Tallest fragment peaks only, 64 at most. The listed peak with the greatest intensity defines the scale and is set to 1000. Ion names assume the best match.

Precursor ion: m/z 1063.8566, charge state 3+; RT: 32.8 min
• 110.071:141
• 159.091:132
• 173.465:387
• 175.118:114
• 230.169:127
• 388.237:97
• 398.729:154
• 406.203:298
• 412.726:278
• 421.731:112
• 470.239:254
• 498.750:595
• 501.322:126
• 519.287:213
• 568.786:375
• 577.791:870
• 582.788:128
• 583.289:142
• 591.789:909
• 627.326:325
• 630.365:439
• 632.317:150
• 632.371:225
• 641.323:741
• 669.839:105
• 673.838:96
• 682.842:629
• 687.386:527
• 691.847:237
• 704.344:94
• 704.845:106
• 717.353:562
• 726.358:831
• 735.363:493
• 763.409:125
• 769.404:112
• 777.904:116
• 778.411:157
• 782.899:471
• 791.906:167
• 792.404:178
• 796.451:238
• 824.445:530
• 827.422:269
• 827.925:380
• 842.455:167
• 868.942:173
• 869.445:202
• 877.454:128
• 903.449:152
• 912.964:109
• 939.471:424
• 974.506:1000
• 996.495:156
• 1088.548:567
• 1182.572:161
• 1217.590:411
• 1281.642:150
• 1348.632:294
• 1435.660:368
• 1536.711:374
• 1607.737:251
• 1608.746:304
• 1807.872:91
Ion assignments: {"175.118": "y1", "406.203": "y4", "519.287": "y5", "632.371": "y6", "763.409": "y7", "877.454": "y8", "974.506": "y9", "1088.548": "y10", "1217.590": "y11", "1348.632": "y12", "1435.660": "y13", "1536.711": "y14", "1607.737": "y15", "1807.872": "y17", "388.237": "b2", "501.322": "b3", "630.365": "b4", "687.386": "b5", "824.445": "b6", "412.726": "b6(2+)", "939.471": "b7", "470.239": "b7(2+)", "996.495": "b8", "498.750": "b8(2+)", "1182.572": "b9", "591.789": "b9(2+)", "1281.642": "b10", "641.323": "b10(2+)", "691.847": "b11(2+)", "735.363": "b12(2+)", "791.906": "b13(2+)", "827.422": "b14(2+)", "582.788": "b9-H2O(2+)", "632.317": "b10-H2O(2+)", "682.842": "b11-H2O(2+)", "726.358": "b12-H2O(2+)", "782.899": "b13-H2O(2+)", "868.942": "b15-H2O(2+)", "796.451": "a6", "110.071": "H immonium", "159.091": "W immonium", "230.169": "whole tag", "583.289": "b9-H2O(2+) iso1", "792.404": "b13(2+) iso1", "827.925": "b14(2+) iso1", "869.445": "b15-H2O(2+) iso1", "1608.746": "y15 iso1"}
Match: (+229.16)-GTLEGHN(+0.98)GWVTSLATSMENPNMLLSGSR (confidence 0.99)
Formula: C132[13C]4H218N37[15N]O46S2
Precursor mass error: +1.5 ppm
Protein: Putative guanine nucleotide-binding protein (CTHT_0047160, G0S9U0)
Location: 9-36
Organism: Chaetomium thermophilum
Residues the ladder does not order: G1-T2, S25-S27

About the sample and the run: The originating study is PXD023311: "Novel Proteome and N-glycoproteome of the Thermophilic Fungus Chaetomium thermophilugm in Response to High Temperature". Sampled organism(s): Thermochaetoides thermophila. Conditions of this sample: strain: CGMCC 3.17990; material: mycelium; medium: CCM medium; time: 3 days growth; temperature: 30, 50 and 55 °C mixed in one TMT set; fraction: 9. enzyme=trypsin. Fragment spectra were generated by HCD and measured on Q Exactive Plus.